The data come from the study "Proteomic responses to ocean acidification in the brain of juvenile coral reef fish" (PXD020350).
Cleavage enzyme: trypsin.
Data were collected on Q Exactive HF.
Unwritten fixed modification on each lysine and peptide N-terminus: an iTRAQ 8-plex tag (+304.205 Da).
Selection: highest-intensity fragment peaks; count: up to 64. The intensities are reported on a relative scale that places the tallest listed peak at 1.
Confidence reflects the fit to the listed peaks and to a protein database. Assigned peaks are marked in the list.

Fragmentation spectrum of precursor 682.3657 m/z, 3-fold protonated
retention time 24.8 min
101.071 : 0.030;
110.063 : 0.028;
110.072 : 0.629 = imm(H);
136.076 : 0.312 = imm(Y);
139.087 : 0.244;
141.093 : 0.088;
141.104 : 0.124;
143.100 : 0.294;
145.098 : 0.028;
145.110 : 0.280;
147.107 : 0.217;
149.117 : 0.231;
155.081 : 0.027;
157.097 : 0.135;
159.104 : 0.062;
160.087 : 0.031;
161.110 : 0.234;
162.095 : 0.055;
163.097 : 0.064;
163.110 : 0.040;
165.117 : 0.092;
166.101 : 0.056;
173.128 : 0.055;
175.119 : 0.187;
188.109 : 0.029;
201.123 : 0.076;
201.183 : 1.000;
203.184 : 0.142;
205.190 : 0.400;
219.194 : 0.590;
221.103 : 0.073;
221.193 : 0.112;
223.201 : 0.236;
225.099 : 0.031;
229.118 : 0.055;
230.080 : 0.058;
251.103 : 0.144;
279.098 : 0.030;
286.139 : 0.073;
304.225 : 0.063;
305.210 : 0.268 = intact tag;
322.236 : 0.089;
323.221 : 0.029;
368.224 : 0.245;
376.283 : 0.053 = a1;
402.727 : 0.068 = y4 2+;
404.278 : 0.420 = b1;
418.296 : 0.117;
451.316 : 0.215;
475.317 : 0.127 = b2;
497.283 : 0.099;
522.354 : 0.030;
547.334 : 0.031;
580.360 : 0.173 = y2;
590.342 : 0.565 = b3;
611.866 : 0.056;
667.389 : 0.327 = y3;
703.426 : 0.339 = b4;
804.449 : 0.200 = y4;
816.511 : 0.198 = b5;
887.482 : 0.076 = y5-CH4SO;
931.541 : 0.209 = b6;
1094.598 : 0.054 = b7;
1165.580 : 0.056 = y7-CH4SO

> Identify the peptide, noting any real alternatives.
VADLLN(deam)YM(ox)HSKE
Estimated confidence: 0.99
Alternatives: none close

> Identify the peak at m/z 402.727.
m/z: 402.727 | Ion: y4 2+ | Description: the last 4 residues (HSKE), charge 2+